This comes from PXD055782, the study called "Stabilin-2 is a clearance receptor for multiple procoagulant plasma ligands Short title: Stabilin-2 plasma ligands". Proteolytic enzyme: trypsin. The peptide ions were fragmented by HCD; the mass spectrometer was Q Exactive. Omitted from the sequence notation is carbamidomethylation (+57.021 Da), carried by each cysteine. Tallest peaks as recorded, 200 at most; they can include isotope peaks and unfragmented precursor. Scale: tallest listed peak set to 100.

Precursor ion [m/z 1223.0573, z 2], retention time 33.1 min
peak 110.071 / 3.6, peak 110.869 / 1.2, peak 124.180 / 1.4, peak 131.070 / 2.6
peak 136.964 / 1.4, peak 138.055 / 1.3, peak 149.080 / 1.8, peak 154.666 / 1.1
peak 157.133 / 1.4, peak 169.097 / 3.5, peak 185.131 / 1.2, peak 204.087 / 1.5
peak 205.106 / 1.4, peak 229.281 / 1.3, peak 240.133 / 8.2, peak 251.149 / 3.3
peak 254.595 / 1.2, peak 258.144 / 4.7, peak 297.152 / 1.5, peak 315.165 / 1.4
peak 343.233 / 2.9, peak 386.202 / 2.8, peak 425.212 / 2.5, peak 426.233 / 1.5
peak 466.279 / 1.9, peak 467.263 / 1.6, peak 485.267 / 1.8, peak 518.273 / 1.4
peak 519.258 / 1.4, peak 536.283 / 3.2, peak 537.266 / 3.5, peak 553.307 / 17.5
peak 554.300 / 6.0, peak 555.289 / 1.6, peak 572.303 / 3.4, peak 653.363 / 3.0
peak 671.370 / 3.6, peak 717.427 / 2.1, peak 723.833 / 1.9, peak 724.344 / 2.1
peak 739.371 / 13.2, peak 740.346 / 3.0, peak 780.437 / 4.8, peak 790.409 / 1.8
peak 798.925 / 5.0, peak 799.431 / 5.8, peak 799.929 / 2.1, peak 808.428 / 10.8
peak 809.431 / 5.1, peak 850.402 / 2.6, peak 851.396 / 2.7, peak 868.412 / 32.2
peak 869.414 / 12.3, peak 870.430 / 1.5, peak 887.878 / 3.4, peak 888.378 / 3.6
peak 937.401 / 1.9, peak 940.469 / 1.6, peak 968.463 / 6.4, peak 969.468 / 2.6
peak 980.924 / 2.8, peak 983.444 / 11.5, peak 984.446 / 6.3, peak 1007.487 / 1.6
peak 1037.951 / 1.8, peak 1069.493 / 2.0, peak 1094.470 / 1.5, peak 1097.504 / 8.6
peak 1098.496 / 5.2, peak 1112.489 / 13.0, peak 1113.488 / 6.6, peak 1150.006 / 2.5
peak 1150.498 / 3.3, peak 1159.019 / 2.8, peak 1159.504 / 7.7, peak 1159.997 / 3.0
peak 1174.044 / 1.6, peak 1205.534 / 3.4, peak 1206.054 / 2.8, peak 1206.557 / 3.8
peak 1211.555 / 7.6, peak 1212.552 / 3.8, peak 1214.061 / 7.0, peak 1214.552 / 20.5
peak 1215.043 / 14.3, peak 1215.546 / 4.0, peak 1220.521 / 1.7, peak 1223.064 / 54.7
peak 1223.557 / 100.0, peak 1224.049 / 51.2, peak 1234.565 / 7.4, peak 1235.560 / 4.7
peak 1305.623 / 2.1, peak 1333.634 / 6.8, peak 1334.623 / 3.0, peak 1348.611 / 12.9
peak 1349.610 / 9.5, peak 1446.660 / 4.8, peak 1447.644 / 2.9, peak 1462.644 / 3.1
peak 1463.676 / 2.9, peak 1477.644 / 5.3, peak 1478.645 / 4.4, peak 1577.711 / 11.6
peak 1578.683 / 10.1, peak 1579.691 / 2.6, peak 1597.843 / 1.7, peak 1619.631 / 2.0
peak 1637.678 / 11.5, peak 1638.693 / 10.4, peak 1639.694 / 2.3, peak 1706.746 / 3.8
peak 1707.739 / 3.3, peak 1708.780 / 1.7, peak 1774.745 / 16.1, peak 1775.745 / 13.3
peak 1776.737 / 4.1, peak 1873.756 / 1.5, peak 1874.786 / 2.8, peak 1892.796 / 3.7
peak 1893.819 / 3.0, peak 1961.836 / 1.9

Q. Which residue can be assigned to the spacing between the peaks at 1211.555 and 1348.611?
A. For a gap of 137.056, the match is histidine (H), with residue mass 137.059.

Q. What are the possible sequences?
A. VSALNSVHCEHVEDEGESRYK (very strong, 99%)

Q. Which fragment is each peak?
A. 110.071 [imm(H)], 169.097 [b2-H2O], 240.133 [b3-H2O], 258.144 [b3], 315.165 [LNS internal], 386.202 [SALN internal], 466.279 [y3], 467.263 [b5-H2O], 485.267 [b5], 536.283 [y4-NH3], 553.307 [y4], 554.300 [b6-H2O], 572.303 [b6], 653.363 [b7-H2O], 671.370 [b7], 739.371 [y6], 780.437 [a8], 790.409 [b8-H2O], 808.428 [b8], 809.431 [b8 M+1], 850.402 [y7-H2O], 851.396 [y7-NH3], 868.412 [y7], 869.414 [y7 M+1], 887.878 [y14 2+], 888.378 [y14 2+ M+1], 937.401 [y15 2+], 940.469 [a9], 968.463 [b9], 969.468 [b9 M+1], 980.924 [y16 2+], 983.444 [y8], 984.446 [y8 M+1], 1037.951 [y17 2+], 1094.470 [y18 2+], 1097.504 [b10], 1112.489 [y9], 1113.488 [y9 M+1], 1150.006 [b20 2+], 1150.498 [b20 2+ M+1], 1211.555 [y10], 1212.552 [y10 M+1], 1214.061 [parent-H2O 2+], 1214.552 [parent-NH3 2+], 1223.064 [parent 2+], 1223.557 [parent 2+ M+1], 1224.049 [parent 2+ M+2], 1234.565 [b11], 1235.560 [b11 M+1], 1333.634 [b12], 1348.611 [y11], 1349.610 [y11 M+1], 1477.644 [y12], 1478.645 [y12 M+1], 1577.711 [b14], 1637.678 [y13], 1638.693 [y13 M+1], 1639.694 [y13 M+2], 1706.746 [b15], 1707.739 [b15 M+1], 1774.745 [y14], 1775.745 [y14 M+1], 1776.737 [y14 M+2], 1874.786 [b17-H2O], 1892.796 [b17], 1961.836 [b18-H2O]

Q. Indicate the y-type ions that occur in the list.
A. y3, y4, y6, y7, y8, y9, y10, y11, y12, y13, y14, y15, y16, y17 and y18.

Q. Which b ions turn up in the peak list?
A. b3, b5, b6, b7, b8, b9, b10, b11, b12, b14, b15, b17 and b20.

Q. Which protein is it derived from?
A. Acetyl-CoA carboxylase 1 (ACACA, Q13085), residues 1761 to 1781.